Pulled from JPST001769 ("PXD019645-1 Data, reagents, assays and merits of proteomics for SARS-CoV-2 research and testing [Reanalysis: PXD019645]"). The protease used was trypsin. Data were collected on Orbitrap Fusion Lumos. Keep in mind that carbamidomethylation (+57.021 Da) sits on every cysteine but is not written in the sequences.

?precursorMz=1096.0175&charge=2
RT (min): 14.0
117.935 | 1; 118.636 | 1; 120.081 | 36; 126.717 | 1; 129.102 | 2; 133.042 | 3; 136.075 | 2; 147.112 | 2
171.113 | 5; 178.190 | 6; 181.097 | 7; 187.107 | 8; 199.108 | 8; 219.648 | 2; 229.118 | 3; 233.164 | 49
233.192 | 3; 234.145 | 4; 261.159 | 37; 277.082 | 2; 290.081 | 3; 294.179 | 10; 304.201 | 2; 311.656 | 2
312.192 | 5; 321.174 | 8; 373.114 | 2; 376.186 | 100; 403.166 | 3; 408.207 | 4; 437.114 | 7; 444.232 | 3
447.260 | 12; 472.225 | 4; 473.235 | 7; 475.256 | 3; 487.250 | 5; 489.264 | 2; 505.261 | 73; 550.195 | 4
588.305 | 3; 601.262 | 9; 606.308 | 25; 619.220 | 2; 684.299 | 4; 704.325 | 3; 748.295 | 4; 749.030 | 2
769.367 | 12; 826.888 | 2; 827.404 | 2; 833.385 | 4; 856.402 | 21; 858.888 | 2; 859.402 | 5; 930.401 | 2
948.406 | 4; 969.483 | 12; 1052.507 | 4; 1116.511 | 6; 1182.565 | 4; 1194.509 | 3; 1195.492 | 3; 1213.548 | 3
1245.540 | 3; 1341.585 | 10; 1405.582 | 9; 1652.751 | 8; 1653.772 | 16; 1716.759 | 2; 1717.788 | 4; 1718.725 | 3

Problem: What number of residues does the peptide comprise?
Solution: The peptide is 19 residues long.

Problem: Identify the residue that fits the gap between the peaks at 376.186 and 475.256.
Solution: The gap is 99.070, which matches valine (V), residue mass 99.068.

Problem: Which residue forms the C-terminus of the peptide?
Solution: Lysine, i.e. K.

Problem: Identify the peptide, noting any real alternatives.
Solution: FIDVPTLCEM[Oxidation]LSYTPSSSK (confident)

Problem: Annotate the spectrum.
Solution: [(147.112, "y1"), (234.145, "y2"), (321.174, "y3"), (408.207, "y4"), (505.261, "y5"), (606.308, "y6"), (769.367, "y7"), (856.402, "y8"), (969.483, "y9"), (1116.511, "y10"), (1405.582, "y12"), (1716.759, "y15"), (858.888, "y15²⁺"), (261.159, "b2"), (376.186, "b3"), (475.256, "b4"), (129.102, "y1-H2O"), (487.250, "y5-H2O"), (588.305, "y6-H2O"), (826.888, "y15-CH4SO²⁺"), (233.164, "a2"), (447.260, "a4"), (171.113, "PT-CO internal"), (181.097, "PT-H2O internal"), (199.108, "PT internal"), (229.118, "ID internal"), (277.082, "EM[Oxidation] internal"), (290.081, "CE internal"), (294.179, "PTL-H2O internal"), (312.192, "PTL internal"), (403.166, "LCE internal"), (437.114, "CEM[Oxidation] internal"), (550.195, "LCEM[Oxidation] internal"), (601.262, "PTLCE internal"), (748.295, "PTLCEM[Oxidation] internal"), (120.081, "imm. F"), (133.042, "imm. C(cam)"), (136.075, "imm. Y")]

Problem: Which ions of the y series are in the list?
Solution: y1, y2, y3, y4, y5, y6, y7, y8, y9, y10, y12 and y15.